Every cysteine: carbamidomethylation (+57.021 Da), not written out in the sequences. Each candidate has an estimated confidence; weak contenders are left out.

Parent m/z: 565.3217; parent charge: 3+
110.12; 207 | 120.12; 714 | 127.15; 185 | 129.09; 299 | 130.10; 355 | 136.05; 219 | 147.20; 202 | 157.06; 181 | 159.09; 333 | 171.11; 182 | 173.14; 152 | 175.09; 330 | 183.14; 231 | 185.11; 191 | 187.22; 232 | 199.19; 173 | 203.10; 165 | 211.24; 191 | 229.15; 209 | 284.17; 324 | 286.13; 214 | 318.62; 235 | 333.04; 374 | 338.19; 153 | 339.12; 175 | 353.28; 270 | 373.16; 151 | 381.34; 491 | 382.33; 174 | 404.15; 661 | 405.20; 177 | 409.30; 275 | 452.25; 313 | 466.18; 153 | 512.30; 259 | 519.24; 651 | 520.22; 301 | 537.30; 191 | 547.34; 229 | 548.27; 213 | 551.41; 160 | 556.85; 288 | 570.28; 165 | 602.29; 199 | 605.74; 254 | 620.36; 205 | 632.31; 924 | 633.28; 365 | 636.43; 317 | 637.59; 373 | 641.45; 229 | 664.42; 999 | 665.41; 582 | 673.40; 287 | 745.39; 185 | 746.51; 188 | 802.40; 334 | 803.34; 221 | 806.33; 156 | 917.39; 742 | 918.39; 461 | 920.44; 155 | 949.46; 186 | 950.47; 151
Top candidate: [+26.0157]-KLLPWIDGLLDAGEK
Certainty: uncertain, 55%
Neutral mass: 1692.943 Da
Assigned peaks: a1 127.15, y1-H2O 129.09, y1 147.20, Imm-W 159.09, y3 333.04, a3 353.28, y7^2 373.16, b3 381.34, b3 13C 382.33, y4 404.15, y4 13C 405.20, y5 519.24, y5 13C 520.22, y6 632.31, y6 13C 633.28, b5 664.42, y7 745.39, y8 802.40, y8 13C 803.34, y9 917.39, y9 13C 918.39, b8 949.46

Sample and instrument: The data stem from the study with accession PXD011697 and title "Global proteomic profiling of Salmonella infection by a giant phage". Sample organism: Salmonella phage SPN3US. Sample details: material: cells; medium: M9CA medium with glucose. Enzyme used for proteolysis: trypsin. For these measurements the instrument was Orbitrap Fusion Lumos. The fragment scans are low resolution (about ±0.5 m/z).